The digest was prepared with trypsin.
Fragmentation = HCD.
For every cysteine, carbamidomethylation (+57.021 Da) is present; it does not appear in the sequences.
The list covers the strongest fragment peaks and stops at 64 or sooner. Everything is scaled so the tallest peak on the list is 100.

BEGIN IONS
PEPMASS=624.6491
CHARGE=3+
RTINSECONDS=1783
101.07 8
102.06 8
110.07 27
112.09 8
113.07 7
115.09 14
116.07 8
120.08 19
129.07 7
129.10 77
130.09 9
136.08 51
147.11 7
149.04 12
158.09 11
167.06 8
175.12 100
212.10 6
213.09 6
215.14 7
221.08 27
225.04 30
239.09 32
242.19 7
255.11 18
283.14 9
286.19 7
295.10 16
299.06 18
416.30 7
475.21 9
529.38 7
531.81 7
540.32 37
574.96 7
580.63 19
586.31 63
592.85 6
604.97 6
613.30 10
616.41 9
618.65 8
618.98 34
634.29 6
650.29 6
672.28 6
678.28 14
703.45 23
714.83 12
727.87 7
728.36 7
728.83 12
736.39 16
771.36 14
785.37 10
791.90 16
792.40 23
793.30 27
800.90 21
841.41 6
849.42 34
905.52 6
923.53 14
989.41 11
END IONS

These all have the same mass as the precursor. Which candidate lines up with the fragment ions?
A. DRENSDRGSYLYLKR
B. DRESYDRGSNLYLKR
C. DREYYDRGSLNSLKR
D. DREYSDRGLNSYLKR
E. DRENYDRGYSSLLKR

The answer is E. Count the b and y ions that match: 7 for A, 7 for B, 7 for C, 7 for D and 16 for E.

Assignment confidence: confident
Annotated peaks: {"Imm-E": 102.06, "Imm-R-NH3": 112.09, "Imm-Y": 136.08, "y1-NH3": 158.09, "y1": 175.12, "int LK": 242.19, "b2-NH3": 255.11, "y2-NH3": 286.19, "y3": 416.30, "b7^2": 475.21, "y4": 529.38, "y9-NH3^2": 531.81, "y9^2": 540.32, "y14^3": 586.31, "y5": 616.41, "precursor-H2O^3": 618.65, "precursor-NH3^3": 618.98, "a5": 650.29, "b11^2": 672.28, "b5": 678.28, "y6": 703.45, "y12-NH3^2": 727.87, "b12^2": 728.83, "y12^2": 736.39, "b13^2": 785.37, "y13-H2O^2": 791.90, "y13-H2O^2 isotope": 792.40, "b6": 793.30, "y13^2": 800.90, "b14^2": 849.42, "y8-H2O": 905.52, "y8": 923.53, "b8-NH3": 989.41}